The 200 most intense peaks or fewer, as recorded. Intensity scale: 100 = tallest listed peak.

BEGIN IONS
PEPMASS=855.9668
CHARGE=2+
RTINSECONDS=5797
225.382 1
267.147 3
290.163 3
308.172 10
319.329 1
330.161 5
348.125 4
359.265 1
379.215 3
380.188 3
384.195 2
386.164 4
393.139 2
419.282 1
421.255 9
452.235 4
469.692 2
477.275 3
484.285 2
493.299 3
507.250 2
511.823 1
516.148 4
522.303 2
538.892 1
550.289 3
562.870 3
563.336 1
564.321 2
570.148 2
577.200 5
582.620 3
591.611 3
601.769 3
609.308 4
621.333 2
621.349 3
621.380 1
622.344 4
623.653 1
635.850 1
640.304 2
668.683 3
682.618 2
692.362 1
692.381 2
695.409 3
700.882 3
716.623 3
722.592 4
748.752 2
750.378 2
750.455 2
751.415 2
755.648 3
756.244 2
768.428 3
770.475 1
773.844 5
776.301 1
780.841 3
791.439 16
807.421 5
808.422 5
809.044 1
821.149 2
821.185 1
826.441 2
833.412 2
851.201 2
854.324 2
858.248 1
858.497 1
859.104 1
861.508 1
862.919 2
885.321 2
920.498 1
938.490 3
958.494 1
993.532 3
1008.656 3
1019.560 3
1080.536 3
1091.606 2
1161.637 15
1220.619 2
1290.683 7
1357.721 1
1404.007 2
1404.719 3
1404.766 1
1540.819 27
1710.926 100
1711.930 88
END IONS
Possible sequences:
1) AVHLEAWLVEAIFGR - 0.99
Intensity explained: 64% | Bond coverage: 10 of 14 | Species: Bos taurus | Precursor neutral mass: 1709.919 Da | Residues the ladder does not order: A1-V2, A11-I12, F13-R15
Assignments: 290.163 (b3-H2O); 308.172 (b3); 379.215 (y3); 421.255 (b4); 522.303 (a5); 550.289 (b5); 563.336 (y5); 621.333 (b6); 692.381 (y6); 791.439 (y7); 807.421 (b7); 808.422 (b7 isotope); 920.498 (b8); 1019.560 (b9); 1161.637 (y10); 1290.683 (y11); 1540.819 (y13); 1710.926 (p); 1711.930 (p isotope)

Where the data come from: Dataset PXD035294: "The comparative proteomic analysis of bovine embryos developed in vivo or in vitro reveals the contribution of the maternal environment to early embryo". organism=Bos taurus. Experimental condition: material: pool of 4 embryos; time: 4-6 cell stage. Enzyme: trypsin. What were the spectra measured on? timsTOF.